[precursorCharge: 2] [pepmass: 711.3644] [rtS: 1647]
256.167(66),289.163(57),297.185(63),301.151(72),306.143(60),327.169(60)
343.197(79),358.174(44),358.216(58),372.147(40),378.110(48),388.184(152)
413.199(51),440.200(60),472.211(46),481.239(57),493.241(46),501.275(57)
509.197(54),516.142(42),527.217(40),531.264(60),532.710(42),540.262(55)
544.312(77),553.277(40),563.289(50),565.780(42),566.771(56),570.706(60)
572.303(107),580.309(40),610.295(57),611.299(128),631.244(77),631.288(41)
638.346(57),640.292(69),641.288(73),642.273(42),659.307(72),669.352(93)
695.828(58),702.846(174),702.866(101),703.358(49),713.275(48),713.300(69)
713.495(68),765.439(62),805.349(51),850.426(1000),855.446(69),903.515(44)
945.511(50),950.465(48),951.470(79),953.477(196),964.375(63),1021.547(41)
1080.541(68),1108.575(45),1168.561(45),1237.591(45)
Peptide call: AIASQTPIYGMNR
Assignment confidence: 99%
Mods: none | Formula: C61H100N18O19S | Monoisotopic mass: 1420.7133 Da | Mass error: +0.7 ppm | Matched intensity: 44% | Backbone bonds with an ion: 9 of 12 | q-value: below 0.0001 | From protein: NAD kinase (nadK, P58056) | Residues: 59-71 | Taxon: Caulobacter vibrioides | Peptide ends: one end was not made by the enzyme
Annotation: 289.163 [y2+] | 640.292 [y5+] | 850.426 [y7+] | 951.470 [y8+] | 540.262 [y9++] | 1237.591 [y11+] | 256.167 [b3+] | 343.197 [b4+] | 572.303 [b6+] | 669.352 [b7+] | 945.511 [b9+] | 531.264 [y9-H2O++] | 610.295 [y11-H2O++] | 544.312 [a6+] | 702.846 [precursor-NH3++] | 388.184 [internal ASQT]

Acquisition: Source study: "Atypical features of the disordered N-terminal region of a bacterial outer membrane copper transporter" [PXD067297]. The sample derives from Caulobacter vibrioides NA1000. Sample conditions: strain: NA1000; medium: PYE. The peptides result from digestion with trypsin. Tandem mass spectra were obtained on timsTOF Pro.